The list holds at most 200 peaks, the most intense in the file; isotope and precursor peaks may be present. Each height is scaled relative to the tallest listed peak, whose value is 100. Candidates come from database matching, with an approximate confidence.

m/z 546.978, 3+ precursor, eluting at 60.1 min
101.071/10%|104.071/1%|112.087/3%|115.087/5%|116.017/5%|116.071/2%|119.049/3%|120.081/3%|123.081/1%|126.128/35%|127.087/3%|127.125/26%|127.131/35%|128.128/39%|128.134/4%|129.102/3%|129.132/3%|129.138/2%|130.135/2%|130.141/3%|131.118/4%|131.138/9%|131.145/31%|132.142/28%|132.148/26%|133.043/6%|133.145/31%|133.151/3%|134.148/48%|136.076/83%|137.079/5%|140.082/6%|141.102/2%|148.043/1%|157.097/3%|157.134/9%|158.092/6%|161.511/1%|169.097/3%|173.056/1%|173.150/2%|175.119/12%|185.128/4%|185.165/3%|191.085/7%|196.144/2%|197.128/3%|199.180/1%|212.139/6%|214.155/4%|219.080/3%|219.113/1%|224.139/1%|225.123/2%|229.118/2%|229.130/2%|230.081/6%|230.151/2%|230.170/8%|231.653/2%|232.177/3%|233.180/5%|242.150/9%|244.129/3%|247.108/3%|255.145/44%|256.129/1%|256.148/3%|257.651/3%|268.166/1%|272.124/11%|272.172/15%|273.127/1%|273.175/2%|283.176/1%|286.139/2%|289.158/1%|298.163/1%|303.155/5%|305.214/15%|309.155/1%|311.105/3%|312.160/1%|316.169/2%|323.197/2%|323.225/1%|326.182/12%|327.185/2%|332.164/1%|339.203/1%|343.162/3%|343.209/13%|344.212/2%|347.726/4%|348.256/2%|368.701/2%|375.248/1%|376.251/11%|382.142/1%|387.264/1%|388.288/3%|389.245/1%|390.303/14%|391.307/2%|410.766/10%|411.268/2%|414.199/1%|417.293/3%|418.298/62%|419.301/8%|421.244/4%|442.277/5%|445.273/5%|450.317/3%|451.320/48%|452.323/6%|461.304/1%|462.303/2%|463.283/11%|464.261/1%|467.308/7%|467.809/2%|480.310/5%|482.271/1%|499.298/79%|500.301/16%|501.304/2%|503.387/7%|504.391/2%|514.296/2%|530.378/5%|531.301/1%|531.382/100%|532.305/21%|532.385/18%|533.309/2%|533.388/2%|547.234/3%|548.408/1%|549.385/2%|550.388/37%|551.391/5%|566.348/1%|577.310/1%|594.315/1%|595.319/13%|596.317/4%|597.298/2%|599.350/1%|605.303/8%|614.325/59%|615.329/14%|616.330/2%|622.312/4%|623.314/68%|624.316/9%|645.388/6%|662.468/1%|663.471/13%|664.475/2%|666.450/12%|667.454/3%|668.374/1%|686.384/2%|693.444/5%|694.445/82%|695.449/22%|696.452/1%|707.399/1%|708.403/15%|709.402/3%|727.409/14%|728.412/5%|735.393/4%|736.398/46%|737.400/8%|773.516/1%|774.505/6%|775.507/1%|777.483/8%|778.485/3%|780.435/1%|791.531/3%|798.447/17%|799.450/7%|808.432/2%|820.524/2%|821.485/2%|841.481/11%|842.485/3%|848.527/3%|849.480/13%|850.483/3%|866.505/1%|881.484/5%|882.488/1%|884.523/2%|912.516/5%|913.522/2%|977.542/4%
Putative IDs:
- [TMTpro]-LLYM[Oxidation]AIDGVAPR (99%)
Modified residues: a TMTpro tag on the N-terminus and oxidation on M4
Calculated mass: 1637.9136 Da
Matched intensity: 66%
Bond coverage: 11 of 11
From protein: 5'-3' exoribonuclease 2 (XRN2, Q9H0D6)
Taxon: Homo sapiens
Assignments:
m/z 112.09: imm. R-NH3
m/z 126.13: reporter ion
m/z 127.13: reporter ion
m/z 127.13: reporter ion
m/z 128.13: reporter ion
m/z 128.13: reporter ion
m/z 129.10: internal-GV-CO
m/z 129.13: reporter ion
m/z 129.14: reporter ion
m/z 130.14: reporter ion
m/z 130.14: reporter ion
m/z 131.14: reporter ion
m/z 131.15: reporter ion
m/z 132.14: reporter ion
m/z 132.15: reporter ion
m/z 133.15: reporter ion
m/z 133.15: reporter ion
m/z 134.15: reporter ion
m/z 136.08: imm. Y
m/z 137.08: imm. Y iso1
m/z 141.10: internal-AP-CO
m/z 157.10: internal-GV
m/z 157.13: internal-AI-CO
m/z 158.09: y1-NH3
m/z 169.10: internal-AP
m/z 173.06: internal-DG
m/z 175.12: y1
m/z 185.13: internal-AI
m/z 191.09: internal-M[Oxidation]A-CO
m/z 219.08: internal-M[Oxidation]A
m/z 229.12: internal-ID
m/z 255.15: y2-NH3
m/z 256.15: y2-NH3 iso1
m/z 268.17: internal-VAP
m/z 272.12: internal-DGV
m/z 272.17: y2
m/z 273.13: internal-DGV iso1
m/z 273.18: y2 iso1
m/z 286.14: internal-IDG
m/z 305.21: cleaved tag
m/z 311.11: internal-YM[Oxidation]
m/z 326.18: y3-NH3
m/z 327.19: y3-NH3 iso1
m/z 332.16: internal-M[Oxidation]AI
m/z 343.16: internal-DGVA
m/z 343.21: y3
m/z 344.21: y3 iso1
m/z 382.14: internal-YM[Oxidation]A
m/z 390.30: a1
m/z 391.31: a1 iso1
m/z 418.30: b1
m/z 419.30: b1 iso1
m/z 442.28: y4
m/z 482.27: y5-NH3
m/z 499.30: y5
m/z 500.30: y5 iso1
m/z 501.30: y5 iso2
m/z 503.39: a2
m/z 504.39: a2 iso1
m/z 531.38: b2
m/z 532.39: b2 iso1
m/z 533.39: b2 iso2
m/z 597.30: y6-NH3
m/z 614.33: y6
m/z 615.33: y6 iso1
m/z 616.33: y6 iso2
m/z 666.45: a3
m/z 667.45: a3 iso1
m/z 694.45: b3
m/z 695.45: b3 iso1
m/z 696.45: b3 iso2
m/z 727.41: y7
m/z 728.41: y7 iso1
m/z 777.48: b4-CH4SO
m/z 778.49: b4-CH4SO iso1
m/z 780.44: y8-H2O
m/z 798.45: y8
m/z 799.45: y8 iso1
m/z 841.48: b4
m/z 842.49: b4 iso1
m/z 881.48: y9-CH4SO
m/z 882.49: y9-CH4SO iso1
m/z 884.52: a5
m/z 912.52: b5
m/z 913.52: b5 iso1

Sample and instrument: Organism of origin: Homo sapiens. Time-resolved IMPRINTS-CETSA was used to profile changes in protein thermal stability and abundance in HEK293 cells treated with urolithin. Cells from three biological replicates treated with DMSO or urolithin for 30 min, 2 h, 6 h and 12 h were heated and multiplexed with TMT16 labels, and each multiplex was fractionated before LC-MS. Sample details: strain: HEK293; material: cells; fraction: 2. Enzymatic digestion was performed using trypsin. The instrument in this experiment was Q Exactive; ions were fragmented by HCD.